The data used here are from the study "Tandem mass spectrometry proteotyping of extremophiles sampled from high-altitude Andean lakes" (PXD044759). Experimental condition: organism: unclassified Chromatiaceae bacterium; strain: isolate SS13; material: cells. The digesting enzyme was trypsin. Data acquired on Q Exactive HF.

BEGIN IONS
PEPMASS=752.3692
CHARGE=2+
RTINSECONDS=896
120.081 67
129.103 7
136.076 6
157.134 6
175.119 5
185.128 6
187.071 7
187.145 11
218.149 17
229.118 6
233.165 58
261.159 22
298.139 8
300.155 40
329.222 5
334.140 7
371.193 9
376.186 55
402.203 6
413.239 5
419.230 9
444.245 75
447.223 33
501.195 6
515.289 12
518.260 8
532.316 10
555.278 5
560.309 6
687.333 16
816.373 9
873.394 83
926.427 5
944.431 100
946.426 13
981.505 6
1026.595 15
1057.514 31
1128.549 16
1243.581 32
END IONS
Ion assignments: 218.149 y2 +AK | 444.245 y4 +PE | 687.333 y6 +NE | 816.373 y7 +E | 873.394 y8 +G | 944.431 y9 +A | 1057.514 y10 +L | 1128.549 y11 +A | 1243.581 y12 +D | 261.159 b2 +FL | 376.186 b3 +D | 447.223 b4 +A | 560.309 b5 +L | 129.103 y1-H2O | 555.278 y5-H2O | 926.427 y9-H2O | 233.165 a2 | 419.230 a4 | 532.316 a5 | 157.134 internal AL-CO | 185.128 internal AL | 187.071 internal DA | 229.118 internal LD | 298.139 internal PEA | 300.155 internal LDA | 371.193 internal DALA | 413.239 internal LDAL | 120.081 imm F
Suggested sequence: FLDALAGENEPEAK (prob. 99%)
Modified residues: none
Chemical formula: C66H102N16O24
Matched intensity: 88%
Measured neutral mass: 1502.724 Da
Order taken from the database: F1-L2, N9-E10, P11-E12, A13-K14